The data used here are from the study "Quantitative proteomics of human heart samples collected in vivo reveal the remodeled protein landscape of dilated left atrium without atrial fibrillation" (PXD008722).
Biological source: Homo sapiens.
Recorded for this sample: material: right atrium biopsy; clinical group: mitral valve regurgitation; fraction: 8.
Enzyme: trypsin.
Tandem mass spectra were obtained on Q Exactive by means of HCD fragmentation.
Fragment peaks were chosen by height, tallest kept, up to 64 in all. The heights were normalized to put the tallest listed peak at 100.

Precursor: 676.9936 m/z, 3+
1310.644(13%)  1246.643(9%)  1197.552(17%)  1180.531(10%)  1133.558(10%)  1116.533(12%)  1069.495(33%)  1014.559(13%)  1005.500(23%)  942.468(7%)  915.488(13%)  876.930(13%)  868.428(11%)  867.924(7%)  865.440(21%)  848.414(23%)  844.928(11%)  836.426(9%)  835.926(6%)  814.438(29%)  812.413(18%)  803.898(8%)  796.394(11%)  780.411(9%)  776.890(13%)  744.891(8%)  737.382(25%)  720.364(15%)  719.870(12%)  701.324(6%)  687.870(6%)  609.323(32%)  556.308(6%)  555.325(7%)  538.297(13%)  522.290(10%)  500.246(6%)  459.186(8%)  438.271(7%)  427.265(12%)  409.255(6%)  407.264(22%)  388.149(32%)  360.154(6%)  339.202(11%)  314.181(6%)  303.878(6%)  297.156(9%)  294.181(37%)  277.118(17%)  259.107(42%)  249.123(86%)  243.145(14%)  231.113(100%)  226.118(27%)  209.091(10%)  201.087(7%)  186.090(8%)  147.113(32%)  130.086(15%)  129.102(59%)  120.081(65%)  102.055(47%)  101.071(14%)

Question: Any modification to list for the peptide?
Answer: Reportable modification: yes; oxidation on M10.

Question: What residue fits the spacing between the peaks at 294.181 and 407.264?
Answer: A difference of 113.083 is observed; it matches leucine or isoleucine (L/I), residue mass 113.084.

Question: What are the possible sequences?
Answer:
1) EFEANKLQGM(ox)QQSDLFK [confident]

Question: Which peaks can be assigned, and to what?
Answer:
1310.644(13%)[y11]  1246.643(9%)[y11-CH4SO]  1197.552(17%)[y10]  1180.531(10%)[y10-NH3]  1133.558(10%)[y10-CH4SO]  1116.533(12%)[unassigned]  1069.495(33%)[y9]  1014.559(13%)[unassigned]  1005.500(23%)[y9-CH4SO]  942.468(7%)[b8-H2O]  915.488(13%)[unassigned]  876.930(13%)[y15++]  868.428(11%)[y15-H2O++ 13C]  867.924(7%)[y15-H2O++]  865.440(21%)[y7]  848.414(23%)[y7-NH3]  844.928(11%)[y15-CH4SO++]  836.426(9%)[unassigned]  835.926(6%)[unassigned]  814.438(29%)[unassigned]  812.413(18%)[y14++]  803.898(8%)[y14-NH3++]  796.394(11%)[unassigned]  780.411(9%)[y14-CH4SO++]  776.890(13%)[y13++]  744.891(8%)[y13-CH4SO++]  737.382(25%)[y6]  720.364(15%)[unassigned]  719.870(12%)[y12++]  701.324(6%)[b6-H2O]  687.870(6%)[y12-CH4SO++]  609.323(32%)[y5]  556.308(6%)[unassigned]  555.325(7%)[unassigned]  538.297(13%)[unassigned]  522.290(10%)[y4]  500.246(6%)[b9-H2O++]  459.186(8%)[b4-H2O]  438.271(7%)[unassigned]  427.265(12%)[ANKL internal]  409.255(6%)[unassigned]  407.264(22%)[y3]  388.149(32%)[b3-H2O]  360.154(6%)[unassigned]  339.202(11%)[unassigned]  314.181(6%)[ANK internal]  303.878(6%)[unassigned]  297.156(9%)[unassigned]  294.181(37%)[y2]  277.118(17%)[b2]  259.107(42%)[b2-H2O]  249.123(86%)[a2]  243.145(14%)[NK internal]  231.113(100%)[unassigned]  226.118(27%)[unassigned]  209.091(10%)[unassigned]  201.087(7%)[EA internal]  186.090(8%)[unassigned]  147.113(32%)[y1]  130.086(15%)[y1-NH3]  129.102(59%)[y1-H2O]  120.081(65%)[imm. F]  102.055(47%)[a1]  101.071(14%)[imm. Q]